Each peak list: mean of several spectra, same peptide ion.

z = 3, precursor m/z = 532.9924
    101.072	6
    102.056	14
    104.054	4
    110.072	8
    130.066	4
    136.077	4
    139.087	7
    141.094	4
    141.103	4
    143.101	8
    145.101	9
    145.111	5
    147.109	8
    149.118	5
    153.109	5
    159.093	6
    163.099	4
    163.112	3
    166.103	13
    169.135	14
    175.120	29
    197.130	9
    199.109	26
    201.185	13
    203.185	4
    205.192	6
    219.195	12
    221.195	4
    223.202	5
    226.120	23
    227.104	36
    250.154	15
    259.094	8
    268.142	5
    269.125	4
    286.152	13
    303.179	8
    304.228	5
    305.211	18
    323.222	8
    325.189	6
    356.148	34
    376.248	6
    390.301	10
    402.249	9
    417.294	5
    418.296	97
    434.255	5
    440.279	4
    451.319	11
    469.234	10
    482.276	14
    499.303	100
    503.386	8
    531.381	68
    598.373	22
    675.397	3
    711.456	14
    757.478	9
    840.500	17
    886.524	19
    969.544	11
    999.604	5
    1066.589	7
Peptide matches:
* (+304.21)-LIPEELVPVQR, 99%
Monoisotopic mass: 1595.9553 Da
Backbone bonds with an ion: 10 of 10
Species: Escherichia coli
Order not fixed by the main ion series: none
Fragment annotation: y4 499.30, b1 418.30, b2 531.38, int PE 227.10, int PEE 356.15, y1 175.12, int PE-28 199.11, y5 598.37, b5 886.52, tag ion 305.21, y7 840.50, y4^2+ 250.15, E immonium 102.06, y4-17 482.28, int VP-28 169.14, y6 711.46, y2-17 286.15, y8 969.54, a1 390.30, int IPEE 469.23, int VP 197.13, b4 757.48, y3 402.25, a2 503.39, y2 303.18, int EE 259.09, y9 1066.59, Q immonium 101.07, int PVQ 325.19, b6 999.60

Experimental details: The analysed material came from Escherichia coli. Fragment ions were generated by HCD.